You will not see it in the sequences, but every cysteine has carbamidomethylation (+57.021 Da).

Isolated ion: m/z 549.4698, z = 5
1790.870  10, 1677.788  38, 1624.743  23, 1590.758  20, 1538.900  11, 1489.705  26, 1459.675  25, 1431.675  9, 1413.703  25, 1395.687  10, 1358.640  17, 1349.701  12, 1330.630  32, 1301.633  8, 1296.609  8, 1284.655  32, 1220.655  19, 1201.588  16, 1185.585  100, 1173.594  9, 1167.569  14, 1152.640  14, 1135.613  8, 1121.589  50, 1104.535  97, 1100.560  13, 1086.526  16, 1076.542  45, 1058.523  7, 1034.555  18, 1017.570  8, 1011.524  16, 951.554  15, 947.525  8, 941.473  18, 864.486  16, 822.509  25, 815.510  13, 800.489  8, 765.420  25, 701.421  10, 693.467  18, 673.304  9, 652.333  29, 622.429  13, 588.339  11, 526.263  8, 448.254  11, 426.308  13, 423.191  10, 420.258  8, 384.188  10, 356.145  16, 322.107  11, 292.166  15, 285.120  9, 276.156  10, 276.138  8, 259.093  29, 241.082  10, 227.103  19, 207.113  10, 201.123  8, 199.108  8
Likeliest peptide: YKGETKSFYPEEVSSM[+15.9949]VLTKM[+15.9949]KE (confidence 99%)
Modified residues: oxidation on M16 and oxidation on M21 | Monoisotopic mass: 2742.3132 Da | Precursor error: -0.2 ppm | Bond coverage: 13 of 22 | Organism: Homo sapiens | Precursor neutral mass: 2742.313 Da
Fragment assignments: 1185.585 = y10; 1104.535 = b9; 1121.589 = y10-CH4SO; 1076.542 = a9; 1284.655 = y11; 1330.630 = b11; 259.093 = internal EE; 652.333 = y5; 765.420 = y6; 1413.703 = y12; 1459.675 = b12; 227.103 = internal PE; 1220.655 = y11-CH4SO; 941.473 = b8; 1034.555 = y9-CH4SO; 864.486 = y7; 1011.524 = y8; 1086.526 = b9-H2O; 356.145 = internal PEE; 1201.588 = b10; 292.166 = b2; 1167.569 = y10-H2O; 1349.701 = y12-CH4SO; 588.339 = y5-CH4SO; 322.107 = internal SSM[+15.9949]; 423.191 = y3; 701.421 = y6-CH4SO; 241.082 = internal EE-H2O; 276.156 = y2; 1395.687 = y12-H2O; 1431.675 = a12; 1173.594 = a10; 526.263 = internal KSFY; 947.525 = y8-CH4SO; 276.138 = internal KM[+15.9949]; 199.108 = internal PE-CO; 800.489 = y7-CH4SO

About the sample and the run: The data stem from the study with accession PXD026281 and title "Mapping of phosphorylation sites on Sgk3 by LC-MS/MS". Species: Homo sapiens. Affinity- and ion-exchange-purified Sgk3 was reduced, alkylated with iodoacetamide, digested with GluC in urea/ammonium bicarbonate, and desalted on C18 stagetips. Nano-LC on a C18 column with a 60 min gradient, then data-dependent HCD on a Q Exactive HF or HF-X. Recorded for this sample: strain: HEK 293T cells (expression host); material: purified recombinant Sgk3 protein; extract: GluC digest. Cleavage enzyme: Glu-C. Processing: isotope clusters collapsed and converted to charge 1; other peaks left as measured.